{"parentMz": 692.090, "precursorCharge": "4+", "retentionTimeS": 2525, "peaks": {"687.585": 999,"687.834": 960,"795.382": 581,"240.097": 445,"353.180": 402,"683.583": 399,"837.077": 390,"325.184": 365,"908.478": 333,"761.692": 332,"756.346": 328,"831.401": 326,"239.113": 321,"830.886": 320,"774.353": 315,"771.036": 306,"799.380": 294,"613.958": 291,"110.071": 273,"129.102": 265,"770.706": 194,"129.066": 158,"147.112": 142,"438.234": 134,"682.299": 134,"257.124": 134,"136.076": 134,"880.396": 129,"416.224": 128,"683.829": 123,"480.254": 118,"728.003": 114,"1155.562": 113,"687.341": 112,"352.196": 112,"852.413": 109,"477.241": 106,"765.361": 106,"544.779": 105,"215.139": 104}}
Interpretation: QQILTHQQQLEEQ(deam)DHLLEDYQK (0.95)
Mods: deamidation on Q13; Elemental formula: C119H185N33O43; Calculated monoisotopic mass: 2764.3304 Da; Explained intensity: 72%; Precursor neutral mass: 2764.331 Da; Order not shown by the fragments: H6-Q9, E11-H15, E18-D19, Y20-Q21
Fragment ions: 147.112 -> y1; 438.234 -> y3; 682.299 -> y5; 795.382 -> y6; 908.478 -> y7; 774.353 -> y12++; 830.886 -> y13++; 728.003 -> y17+++; 761.692 -> y18+++; 799.380 -> y19+++; 837.077 -> y20+++; 257.124 -> b2; 129.102 -> y1-H2O; 239.113 -> b2-H2O; 240.097 -> b2-NH3; 352.196 -> b3-H2O; 353.180 -> b3-NH3; 416.224 -> b7-H2O++; 480.254 -> b8-H2O++; 544.779 -> b9-NH3++; 1155.562 -> b19-H2O++; 687.585 -> p-H2O++++; 687.834 -> p-NH3++++; 215.139 -> int. LT; 110.071 -> immonium H; 136.076 -> immonium Y

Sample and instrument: The sample originates from Homo sapiens. Digestion of the proteins employed trypsin. Fragment ions were generated by HCD.